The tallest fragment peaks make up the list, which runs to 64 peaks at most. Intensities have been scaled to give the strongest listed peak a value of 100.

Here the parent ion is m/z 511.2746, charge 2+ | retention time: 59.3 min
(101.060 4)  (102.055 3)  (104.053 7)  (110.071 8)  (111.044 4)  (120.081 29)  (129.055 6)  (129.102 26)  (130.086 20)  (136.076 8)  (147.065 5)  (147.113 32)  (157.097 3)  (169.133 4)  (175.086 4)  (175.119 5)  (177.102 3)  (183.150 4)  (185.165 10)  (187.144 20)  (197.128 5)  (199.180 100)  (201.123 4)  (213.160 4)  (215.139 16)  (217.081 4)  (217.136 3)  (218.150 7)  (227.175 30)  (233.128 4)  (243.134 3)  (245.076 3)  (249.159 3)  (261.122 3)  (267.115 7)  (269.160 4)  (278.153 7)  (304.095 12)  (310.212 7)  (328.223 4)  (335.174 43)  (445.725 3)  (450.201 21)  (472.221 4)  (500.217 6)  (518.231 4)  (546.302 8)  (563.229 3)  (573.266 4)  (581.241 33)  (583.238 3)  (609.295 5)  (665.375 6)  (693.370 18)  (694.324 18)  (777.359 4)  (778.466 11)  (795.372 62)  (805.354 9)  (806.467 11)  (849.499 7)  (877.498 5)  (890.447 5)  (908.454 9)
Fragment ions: {"y1": 147.11, "y2": 278.15, "y3": 335.17, "y4": 450.20, "y5": 581.24, "y6": 694.32, "y7": 795.37, "y8": 908.45, "b2": 227.18, "b3": 328.22, "y1-H2O": 129.10, "y1-NH3": 130.09, "y5-H2O": 563.23, "y7-H2O": 777.36, "y8-H2O": 890.45, "y8-H2O^2": 445.73, "b3-H2O": 310.21, "a2": 199.18, "LT-CO internal": 187.14, "LT-H2O internal": 197.13, "LT internal": 215.14, "MDG internal": 304.10, "Imm-M": 104.05}
Best hit: LLTLMDGMK (almost certain)
Molecular formula: C44H80N10O13S2 | Share of listed intensity explained: 66% | Backbone bonds with an ion: 8 of 8 | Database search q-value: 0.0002 | Cleavage: one end was not made by the enzyme

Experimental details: Material from Drosophila melanogaster was analysed. The peptides come from proteins digested with trypsin. Precursors were fragmented using HCD; instrument: Q Exactive.